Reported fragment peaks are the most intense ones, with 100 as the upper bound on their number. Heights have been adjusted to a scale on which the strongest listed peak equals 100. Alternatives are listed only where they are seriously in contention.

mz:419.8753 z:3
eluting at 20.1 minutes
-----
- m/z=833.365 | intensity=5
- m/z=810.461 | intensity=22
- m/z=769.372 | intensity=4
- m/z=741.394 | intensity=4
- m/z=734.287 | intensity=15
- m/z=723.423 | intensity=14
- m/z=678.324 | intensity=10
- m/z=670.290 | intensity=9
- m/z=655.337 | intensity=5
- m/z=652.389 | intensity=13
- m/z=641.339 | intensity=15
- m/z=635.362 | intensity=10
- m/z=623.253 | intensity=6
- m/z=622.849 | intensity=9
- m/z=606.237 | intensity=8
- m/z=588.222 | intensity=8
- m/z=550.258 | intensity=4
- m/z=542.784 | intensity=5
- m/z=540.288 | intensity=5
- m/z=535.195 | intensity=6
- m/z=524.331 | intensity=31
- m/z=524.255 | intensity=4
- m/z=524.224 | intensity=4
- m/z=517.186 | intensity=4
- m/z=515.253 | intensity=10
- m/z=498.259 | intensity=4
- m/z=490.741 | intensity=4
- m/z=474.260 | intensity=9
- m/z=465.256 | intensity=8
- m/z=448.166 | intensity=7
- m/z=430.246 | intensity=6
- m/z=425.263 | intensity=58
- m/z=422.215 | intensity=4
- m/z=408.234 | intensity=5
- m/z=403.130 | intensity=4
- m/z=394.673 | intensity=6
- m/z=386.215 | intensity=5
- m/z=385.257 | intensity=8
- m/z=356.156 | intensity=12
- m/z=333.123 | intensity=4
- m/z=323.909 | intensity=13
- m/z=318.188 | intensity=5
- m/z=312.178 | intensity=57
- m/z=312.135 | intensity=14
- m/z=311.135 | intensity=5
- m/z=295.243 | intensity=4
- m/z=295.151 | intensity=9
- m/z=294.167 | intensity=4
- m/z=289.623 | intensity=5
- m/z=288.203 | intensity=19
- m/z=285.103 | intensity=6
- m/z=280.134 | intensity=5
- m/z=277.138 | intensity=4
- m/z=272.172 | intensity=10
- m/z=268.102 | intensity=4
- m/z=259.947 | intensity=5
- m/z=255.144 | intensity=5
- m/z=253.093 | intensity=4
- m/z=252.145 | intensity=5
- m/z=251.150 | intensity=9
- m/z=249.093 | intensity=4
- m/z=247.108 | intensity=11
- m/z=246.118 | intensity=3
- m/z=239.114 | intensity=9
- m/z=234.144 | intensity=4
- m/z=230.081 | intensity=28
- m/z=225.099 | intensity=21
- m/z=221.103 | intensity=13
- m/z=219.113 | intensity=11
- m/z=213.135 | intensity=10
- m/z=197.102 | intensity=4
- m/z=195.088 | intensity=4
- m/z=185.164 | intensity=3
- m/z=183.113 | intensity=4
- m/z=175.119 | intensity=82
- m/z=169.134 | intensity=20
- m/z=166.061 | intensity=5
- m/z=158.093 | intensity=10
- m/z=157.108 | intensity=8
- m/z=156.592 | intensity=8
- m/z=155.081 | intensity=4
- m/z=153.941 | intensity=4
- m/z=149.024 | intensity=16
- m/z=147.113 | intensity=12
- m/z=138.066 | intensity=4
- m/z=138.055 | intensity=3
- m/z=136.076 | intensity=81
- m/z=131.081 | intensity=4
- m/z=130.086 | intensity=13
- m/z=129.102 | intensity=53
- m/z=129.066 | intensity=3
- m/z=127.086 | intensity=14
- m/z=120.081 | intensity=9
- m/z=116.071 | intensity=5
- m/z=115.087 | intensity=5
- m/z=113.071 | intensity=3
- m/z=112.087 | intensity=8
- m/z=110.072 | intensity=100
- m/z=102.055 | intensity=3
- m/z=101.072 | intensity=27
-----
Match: YM(+15.99)HSAQVIHR
Posterior probability: 0.90
Alternatives: none close
PTMs: oxidation on M2
Calculated mass: 1256.6084 Da
Precursor mass error: -3.5 ppm
Share of listed intensity explained: 58%
Bonds covered: 8 of 9
Neutral mass: 1256.604 Da
Stretches of unproven order: Y1-M2
Labelled peaks:
m/z 175.119: y1
m/z 312.178: y2
m/z 156.592: y2^2+
m/z 425.263: y3
m/z 213.135: y3^2+
m/z 524.331: y4
m/z 652.389: y5
m/z 723.423: y6
m/z 810.461: y7
m/z 474.260: y8^2+
m/z 448.166: b3
m/z 535.195: b4
m/z 268.102: b4^2+
m/z 606.237: b5
m/z 734.287: b6
m/z 833.365: b7
m/z 157.108: y1-H2O
m/z 158.093: y1-NH3
m/z 294.167: y2-H2O
m/z 295.151: y2-NH3
m/z 408.234: y3-NH3
m/z 635.362: y5-NH3
m/z 318.188: y5-NH3^2+
m/z 465.256: y8-H2O^2+
m/z 247.108: b2-CH4SO
m/z 517.186: b4-H2O
m/z 588.222: b5-H2O
m/z 670.290: b6-CH4SO
m/z 197.102: int HS-CO
m/z 225.099: int HS
m/z 251.150: int IH
m/z 285.103: int M(+15.99)H
m/z 101.072: Q immonium
m/z 110.072: H immonium
m/z 112.087: R-NH3 immonium
m/z 136.076: Y immonium

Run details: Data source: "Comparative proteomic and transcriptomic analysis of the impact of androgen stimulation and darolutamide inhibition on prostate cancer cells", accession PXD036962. Derived from Homo sapiens. VCaP cells lysed in 5% SDS, trypsin digestion (S-trap), high-pH reverse phase fractionation into 6 fractions, 2 h nanoLC-MS/MS on Q Exactive Plus, label-free quantification with MaxQuant. enzyme=trypsin. Tandem mass spectra were obtained on Q Exactive Plus by means of HCD fragmentation.